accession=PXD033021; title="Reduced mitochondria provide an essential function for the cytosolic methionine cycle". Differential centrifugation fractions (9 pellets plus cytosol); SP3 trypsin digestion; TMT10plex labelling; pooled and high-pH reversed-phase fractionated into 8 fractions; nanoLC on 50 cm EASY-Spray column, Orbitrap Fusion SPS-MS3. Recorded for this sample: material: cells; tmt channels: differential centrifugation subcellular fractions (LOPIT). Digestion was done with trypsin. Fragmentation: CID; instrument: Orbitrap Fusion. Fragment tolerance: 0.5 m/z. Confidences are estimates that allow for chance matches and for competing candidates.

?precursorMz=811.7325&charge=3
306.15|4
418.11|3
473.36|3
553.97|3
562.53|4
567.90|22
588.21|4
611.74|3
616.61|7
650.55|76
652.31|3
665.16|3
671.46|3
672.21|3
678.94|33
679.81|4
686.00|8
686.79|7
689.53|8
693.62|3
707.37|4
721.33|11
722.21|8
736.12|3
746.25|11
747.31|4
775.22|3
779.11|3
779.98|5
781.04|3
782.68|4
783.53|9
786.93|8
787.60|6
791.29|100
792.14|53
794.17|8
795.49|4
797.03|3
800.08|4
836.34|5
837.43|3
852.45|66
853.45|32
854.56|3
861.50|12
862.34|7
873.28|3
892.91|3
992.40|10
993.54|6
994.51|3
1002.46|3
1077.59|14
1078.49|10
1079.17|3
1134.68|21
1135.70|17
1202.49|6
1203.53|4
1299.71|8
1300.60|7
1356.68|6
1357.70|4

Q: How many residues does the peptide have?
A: A total of 19 residues.

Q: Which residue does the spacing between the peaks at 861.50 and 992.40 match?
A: The gap equals 130.90 and corresponds to methionine (M), which has a residue mass of 131.04.

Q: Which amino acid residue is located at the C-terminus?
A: Arginine, R.

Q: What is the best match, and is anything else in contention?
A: (tmt)-VMQTYPQGPPLMDPVEDMR
Confidence in the match: high

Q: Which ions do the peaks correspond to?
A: y(14)^2 = 791.29, y(11)^2 = 650.55, b(5) = 852.45, y(12)^2 = 678.94, b(5)+i = 853.45, b(8)^2 = 567.90, b(8) = 1134.68, b(8)+i = 1135.70, b(7) = 1077.59, y(7) = 861.50, y(6) = 746.25, b(11)^2 = 721.33, y(8) = 992.40, b(7)+i = 1078.49, y(11) = 1299.71, b(4) = 689.53, b(12)^2 = 786.93, y(7)+i = 862.34, y(11)+i = 1300.60, b(9)^2 = 616.61, y(10) = 1202.49, y(8)+i = 993.54, y(12) = 1356.68, y(2) = 306.15, y(12)+i = 1357.70, y(6)+i = 747.31, y(10)+i = 1203.53, b(4)-18 = 671.46